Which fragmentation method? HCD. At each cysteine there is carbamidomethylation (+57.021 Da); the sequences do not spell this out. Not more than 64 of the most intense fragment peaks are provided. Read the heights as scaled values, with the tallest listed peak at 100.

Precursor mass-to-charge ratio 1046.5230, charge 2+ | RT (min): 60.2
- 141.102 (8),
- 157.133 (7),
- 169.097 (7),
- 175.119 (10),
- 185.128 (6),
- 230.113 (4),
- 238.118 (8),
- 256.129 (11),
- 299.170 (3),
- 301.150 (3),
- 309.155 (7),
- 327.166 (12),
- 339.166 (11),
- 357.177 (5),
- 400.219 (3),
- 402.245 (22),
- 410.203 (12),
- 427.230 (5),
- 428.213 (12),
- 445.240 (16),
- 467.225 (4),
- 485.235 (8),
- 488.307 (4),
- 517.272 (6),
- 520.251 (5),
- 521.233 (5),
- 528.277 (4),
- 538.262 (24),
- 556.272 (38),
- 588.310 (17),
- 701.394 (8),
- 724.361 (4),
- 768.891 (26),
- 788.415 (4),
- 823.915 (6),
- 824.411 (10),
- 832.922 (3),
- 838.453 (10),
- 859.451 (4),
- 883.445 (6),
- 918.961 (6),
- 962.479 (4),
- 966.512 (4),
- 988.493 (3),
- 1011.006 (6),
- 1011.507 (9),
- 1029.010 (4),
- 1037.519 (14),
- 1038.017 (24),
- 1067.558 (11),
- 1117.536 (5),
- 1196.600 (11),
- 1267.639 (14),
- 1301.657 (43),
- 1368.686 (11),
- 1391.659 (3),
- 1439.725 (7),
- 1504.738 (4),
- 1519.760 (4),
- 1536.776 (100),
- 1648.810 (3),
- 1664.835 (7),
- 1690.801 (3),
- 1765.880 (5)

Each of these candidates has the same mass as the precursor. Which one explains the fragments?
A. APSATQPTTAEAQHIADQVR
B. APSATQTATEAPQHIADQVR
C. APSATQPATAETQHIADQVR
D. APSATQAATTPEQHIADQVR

C fits best. The matched b and y ions number 25 for A, 24 for B, 30 for C and 24 for D.

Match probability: 0.99
Fragment assignments: [(141.102, "a2"), (157.133, "int(IA-CO)"), (169.097, "b2"), (175.119, "y1"), (185.128, "int(IA)"), (230.113, "int(TQ)"), (238.118, "b3-H2O"), (256.129, "b3"), (299.170, "a4"), (301.150, "int(ATQ)"), (309.155, "b4-H2O"), (327.166, "b4"), (357.177, "int(PSAT)"), (400.219, "a5"), (402.245, "y3"), (410.203, "b5-H2O"), (428.213, "b5"), (485.235, "int(PSATQ)"), (517.272, "y4"), (528.277, "a6"), (538.262, "b6-H2O"), (556.272, "b6"), (588.310, "y5"), (701.394, "y6"), (724.361, "b8"), (768.891, "y14++"), (823.915, "y15-H2O++"), (824.411, "y15-NH3++"), (832.922, "y15++"), (838.453, "y7"), (883.445, "y16++"), (918.961, "y17++"), (962.479, "y18++"), (966.512, "y8"), (1011.006, "y19++"), (1011.507, "y19++ iso1"), (1037.519, "precursor-H2O++"), (1038.017, "precursor-NH3++"), (1067.558, "y9"), (1196.600, "y10"), (1267.639, "y11"), (1368.686, "y12"), (1391.659, "b14"), (1439.725, "y13"), (1504.738, "b15"), (1519.760, "y14-NH3"), (1536.776, "y14"), (1664.835, "y15"), (1690.801, "b17"), (1765.880, "y16")]